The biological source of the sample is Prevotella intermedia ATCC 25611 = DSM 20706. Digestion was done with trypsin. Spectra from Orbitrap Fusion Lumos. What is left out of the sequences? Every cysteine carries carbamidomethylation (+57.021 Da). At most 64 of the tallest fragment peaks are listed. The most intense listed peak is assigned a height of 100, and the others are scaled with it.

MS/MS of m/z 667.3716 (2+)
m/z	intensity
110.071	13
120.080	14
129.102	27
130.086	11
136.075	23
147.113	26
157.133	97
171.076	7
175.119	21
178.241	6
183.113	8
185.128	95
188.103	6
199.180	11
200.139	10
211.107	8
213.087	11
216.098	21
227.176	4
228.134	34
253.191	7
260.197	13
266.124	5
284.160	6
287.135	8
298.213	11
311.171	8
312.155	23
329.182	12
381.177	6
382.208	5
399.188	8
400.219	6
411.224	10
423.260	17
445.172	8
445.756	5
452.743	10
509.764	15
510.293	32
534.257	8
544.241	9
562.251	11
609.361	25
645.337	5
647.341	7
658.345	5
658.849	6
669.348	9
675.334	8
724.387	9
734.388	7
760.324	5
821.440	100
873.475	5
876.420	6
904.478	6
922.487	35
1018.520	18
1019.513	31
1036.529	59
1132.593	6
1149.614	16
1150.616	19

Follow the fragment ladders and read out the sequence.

The precursor ion at m/z 667.3716 carries charge 2+, so its neutral mass is 1332.729 Da.

Series: y; read from: C-terminus; start: water plus a proton (19.018):
y1 147.113: +128.095 = K
y2 260.197: +113.084 = L/I
y3 423.260: +163.063 = Y
y4 510.293: +87.033 = S
y5 609.361: +99.068 = V
y6 724.387: +115.026 = D
y7 821.440: +97.053 = P
y8 922.487: +101.047 = T
y9 1036.529: +114.042 = N
y10 1149.614: +113.085 = L/I
MH+ exceeds the last y ion by 184.12, corresponding to perhaps A + L/I (order unknown)

b series, reading in from the N-terminus, initial value a proton (1.007):
b2 185.128: +184.121 = perhaps A + L/I (order unknown)
b3 298.213: +113.085 = L/I

Reading, N- to C-terminus: [184.121]LNTPDVSYLK (unresolved stretches are given as masses). Any L could be I.

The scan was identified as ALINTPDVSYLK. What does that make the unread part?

Gap 184.121 -> AL (184.121)
The peptide's calculated mass is 1332.729 Da.

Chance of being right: 0.99
Fragment assignments:
147.113  y1
260.197  y2
423.260  y3
510.293  y4
609.361  y5
724.387  y6
821.440  y7
411.224  y7++
922.487  y8
1036.529  y9
1149.614  y10
185.128  b2
298.213  b3
129.102  y1-H2O
130.086  y1-NH3
904.478  y8-H2O
452.743  y8-H2O++
1018.520  y9-H2O
509.764  y9-H2O++
1132.593  y10-NH3
157.133  a2
188.103  NT-CO internal
199.180  LI-CO internal
200.139  IN-CO internal
213.087  PD internal
216.098  NT internal
227.176  LI internal
228.134  IN internal
311.171  INT-H2O internal
312.155  PDV internal
329.182  INT internal
399.188  PDVS internal
562.251  PDVSY internal
675.334  PDVSYL internal
136.075  immonium Y
1150.616  y10 isotope